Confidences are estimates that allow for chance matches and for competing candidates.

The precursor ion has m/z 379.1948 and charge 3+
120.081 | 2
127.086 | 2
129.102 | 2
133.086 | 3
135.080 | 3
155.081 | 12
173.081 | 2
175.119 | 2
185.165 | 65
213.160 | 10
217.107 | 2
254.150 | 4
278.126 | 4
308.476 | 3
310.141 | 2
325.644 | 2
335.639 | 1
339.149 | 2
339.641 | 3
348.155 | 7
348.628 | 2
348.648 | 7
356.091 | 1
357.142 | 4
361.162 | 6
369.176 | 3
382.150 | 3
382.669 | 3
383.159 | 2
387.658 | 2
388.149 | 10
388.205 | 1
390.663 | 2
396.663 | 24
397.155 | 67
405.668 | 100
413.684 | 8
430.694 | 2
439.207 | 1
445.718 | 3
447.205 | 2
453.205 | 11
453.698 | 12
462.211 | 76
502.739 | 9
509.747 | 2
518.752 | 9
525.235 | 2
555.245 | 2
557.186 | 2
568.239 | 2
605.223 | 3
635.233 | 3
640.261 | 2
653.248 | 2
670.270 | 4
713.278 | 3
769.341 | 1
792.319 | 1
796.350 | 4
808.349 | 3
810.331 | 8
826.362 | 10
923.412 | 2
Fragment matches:
670.270  y6
769.341  y7 +V
826.362  y8 +G
923.412  y9 +P
308.476  y9+++
213.160  b2 +VL
653.248  y6-NH3
808.349  y8-H2O
185.165  a2
Interpretation: VLPGVDALSNI with a calcium ion in place of two protons (+37.947 Da) (unlocalised) (confidence 40%); none of these (confidence 60%)

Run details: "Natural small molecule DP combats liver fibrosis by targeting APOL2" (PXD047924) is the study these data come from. Organism of origin: Homo sapiens. Sample details: strain: LX-2; material: hepatic stellate cell lysate (in vitro labeling); comparison: 10 µM DP-PT probe versus 10 µM DP-PT probe plus 50 µM DP. Cleaved with trypsin. The mass spectrometer used was Q Exactive, with HCD as the fragmentation method.